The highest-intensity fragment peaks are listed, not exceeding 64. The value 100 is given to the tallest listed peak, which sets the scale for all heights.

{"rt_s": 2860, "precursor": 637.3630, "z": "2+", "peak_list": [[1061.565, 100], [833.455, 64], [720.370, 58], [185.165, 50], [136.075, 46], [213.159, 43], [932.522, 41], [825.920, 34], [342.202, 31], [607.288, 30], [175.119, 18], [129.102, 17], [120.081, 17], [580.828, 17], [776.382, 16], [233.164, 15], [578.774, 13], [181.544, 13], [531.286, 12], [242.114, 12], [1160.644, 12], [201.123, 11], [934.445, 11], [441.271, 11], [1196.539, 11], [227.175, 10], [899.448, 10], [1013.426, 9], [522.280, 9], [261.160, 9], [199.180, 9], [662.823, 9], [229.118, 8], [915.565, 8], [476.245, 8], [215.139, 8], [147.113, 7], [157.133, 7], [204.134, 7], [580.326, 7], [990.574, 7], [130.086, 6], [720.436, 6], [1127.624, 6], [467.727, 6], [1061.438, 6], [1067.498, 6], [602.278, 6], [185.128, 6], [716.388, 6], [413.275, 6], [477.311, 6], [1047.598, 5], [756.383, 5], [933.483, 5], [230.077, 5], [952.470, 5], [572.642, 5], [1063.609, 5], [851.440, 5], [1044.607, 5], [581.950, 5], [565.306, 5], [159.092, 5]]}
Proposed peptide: IVEVLLMK[+58.0055]DR
Conf.: fair, 75%
Other possibilities: anything else (speculative, 25%)
Observed mass: 1272.711 Da
Fragment ions:
- y1, 175.119
- y3, 476.245
- y4, 607.288
- y5, 720.370
- y6, 833.455
- y7, 932.522
- y8, 1061.565
- y8^2, 531.286
- b2, 213.159
- b3, 342.202
- b4, 441.271
- y8-H2O^2, 522.280
- a2, 185.165
- a4, 413.275
- LL-CO internal, 199.180
- VE-CO internal, 201.123
- LL internal, 227.175
- VE internal, 229.118

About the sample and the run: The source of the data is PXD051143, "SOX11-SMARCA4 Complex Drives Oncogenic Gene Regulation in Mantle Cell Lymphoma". Organism(s): Homo sapiens. Digest: trypsin. Fragmentation by HCD; spectra measured on Orbitrap Fusion Lumos.